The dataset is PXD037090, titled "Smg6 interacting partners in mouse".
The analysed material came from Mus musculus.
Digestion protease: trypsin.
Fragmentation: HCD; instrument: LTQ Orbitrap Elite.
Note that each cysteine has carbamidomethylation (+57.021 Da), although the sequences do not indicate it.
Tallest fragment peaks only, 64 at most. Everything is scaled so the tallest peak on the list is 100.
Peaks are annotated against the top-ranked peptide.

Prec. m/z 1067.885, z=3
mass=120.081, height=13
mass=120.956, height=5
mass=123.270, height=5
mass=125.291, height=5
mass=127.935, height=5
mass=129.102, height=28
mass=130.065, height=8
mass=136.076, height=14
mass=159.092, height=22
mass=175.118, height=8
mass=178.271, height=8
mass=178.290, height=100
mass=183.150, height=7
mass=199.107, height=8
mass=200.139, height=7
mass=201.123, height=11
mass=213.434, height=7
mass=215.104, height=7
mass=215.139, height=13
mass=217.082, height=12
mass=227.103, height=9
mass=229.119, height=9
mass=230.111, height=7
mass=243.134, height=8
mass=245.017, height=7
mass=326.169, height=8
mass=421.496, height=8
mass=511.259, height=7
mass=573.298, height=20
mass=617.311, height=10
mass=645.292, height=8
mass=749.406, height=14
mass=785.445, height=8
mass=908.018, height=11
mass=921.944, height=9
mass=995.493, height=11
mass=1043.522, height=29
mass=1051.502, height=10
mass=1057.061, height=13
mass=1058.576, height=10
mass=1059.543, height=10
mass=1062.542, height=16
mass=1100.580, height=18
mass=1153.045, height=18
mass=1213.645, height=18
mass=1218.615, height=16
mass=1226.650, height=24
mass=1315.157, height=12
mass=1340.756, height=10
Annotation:
Imm-F	120.081
Imm-Y	136.076
y(1)	175.118
a(2)	183.150
y(4)-NH3(2+)	230.111
b(3)	326.169
y(5)	573.298
y(13)(2+)	749.406
y(7)	785.445
y(20)(2+)	1057.061
y(10)	1100.580
b(10)	1218.615
b(24)(2+)	1315.157
Candidate peptides:
1. IPDRPYSLFEGMAGAVHFLSDILVPETAR (0.90)
Mods: none; Molecular formula: C146H225N37O42S; Explained intensity: 25%; Bond coverage: 8 of 28; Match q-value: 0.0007; Organism: Mus musculus; Neutral mass: 3200.633 Da; Order not shown by the fragments: I1-D3, R4-F9, G11-V16, H17-L19, S20-I22, L23-V24, P25-A28